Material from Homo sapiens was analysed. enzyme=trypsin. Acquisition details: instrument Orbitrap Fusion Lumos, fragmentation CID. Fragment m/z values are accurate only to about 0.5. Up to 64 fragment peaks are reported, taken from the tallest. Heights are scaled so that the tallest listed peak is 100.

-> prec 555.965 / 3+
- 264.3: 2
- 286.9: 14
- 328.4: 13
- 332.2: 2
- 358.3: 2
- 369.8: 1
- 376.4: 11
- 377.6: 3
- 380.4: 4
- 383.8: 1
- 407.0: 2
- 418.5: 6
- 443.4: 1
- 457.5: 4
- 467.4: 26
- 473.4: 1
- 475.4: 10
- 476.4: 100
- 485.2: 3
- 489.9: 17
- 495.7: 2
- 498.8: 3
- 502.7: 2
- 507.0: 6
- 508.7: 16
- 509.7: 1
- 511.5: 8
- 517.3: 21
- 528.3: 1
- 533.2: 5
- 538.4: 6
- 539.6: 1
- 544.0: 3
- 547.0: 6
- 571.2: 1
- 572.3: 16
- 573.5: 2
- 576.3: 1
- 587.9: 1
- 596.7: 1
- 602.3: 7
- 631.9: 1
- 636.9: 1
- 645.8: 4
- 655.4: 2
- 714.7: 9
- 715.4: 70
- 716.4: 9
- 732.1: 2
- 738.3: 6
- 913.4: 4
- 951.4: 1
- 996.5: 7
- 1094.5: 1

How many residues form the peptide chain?
Residue count: 10.

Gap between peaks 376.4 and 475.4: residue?
Delta = 99.0; match: valine (V) (residue mass 99.1).

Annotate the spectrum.
y1 +K[+229.1629]	376.4
y2 +V	475.4
y3 +P	572.3
y3++	286.9
y6++ +PTT[+79.9663]	476.4
b3 +[+229.1629]-ENE	602.3
b4 +L	715.4
b6 +PT	913.4
b7 +T[+79.9663]	1094.5
y4-H3PO4	655.4
y4-H3PO4++	328.4
y6-H2O++	467.4
b7-H3PO4	996.5
b7-H3PO4++	498.8
y1 iso1	377.6
b4 iso1	716.4

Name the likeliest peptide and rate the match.
[+229.1629]-ENELPTT[+79.9663]PVK[+229.1629] - 0.98

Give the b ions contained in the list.
b3, b4, b6 and b7.